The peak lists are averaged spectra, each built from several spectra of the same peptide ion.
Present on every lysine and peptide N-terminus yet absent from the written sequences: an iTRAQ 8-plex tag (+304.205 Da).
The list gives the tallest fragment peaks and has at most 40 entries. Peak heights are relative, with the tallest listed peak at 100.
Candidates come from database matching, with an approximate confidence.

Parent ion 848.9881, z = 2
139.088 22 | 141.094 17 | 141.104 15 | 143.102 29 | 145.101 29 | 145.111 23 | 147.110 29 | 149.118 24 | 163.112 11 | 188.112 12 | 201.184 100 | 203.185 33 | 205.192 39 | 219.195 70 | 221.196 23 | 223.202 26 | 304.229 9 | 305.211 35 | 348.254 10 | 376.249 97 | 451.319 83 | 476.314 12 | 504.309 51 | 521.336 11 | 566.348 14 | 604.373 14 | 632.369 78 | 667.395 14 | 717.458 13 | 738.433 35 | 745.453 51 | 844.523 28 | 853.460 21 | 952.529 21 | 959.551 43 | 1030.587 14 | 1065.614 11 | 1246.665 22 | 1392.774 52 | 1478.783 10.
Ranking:
- AQQIVDATDK	0.99
Mods: only the fixed ones
Explained intensity: 53%
Bond coverage: 9 of 9
Protein match: Transaldolase B (talB, P0A870)
Protein positions: 67-76
Protein's organism: Escherichia coli
Order taken from the database: none
Fragment annotation: 305.211 tag ion | 348.254 a1 | 376.249 b1 | 451.319 y1 | 476.314 a2 | 504.309 b2 | 566.348 y2 | 604.373 a3 | 632.369 b3 | 667.395 y3 | 717.458 a4 | 738.433 y4 | 745.453 b4 | 844.523 b5 | 853.460 y5 | 952.529 y6 | 959.551 b6 | 1030.587 b7 | 1065.614 y7 | 1246.665 b9

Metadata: Sample from Escherichia coli. Fragmentation by HCD.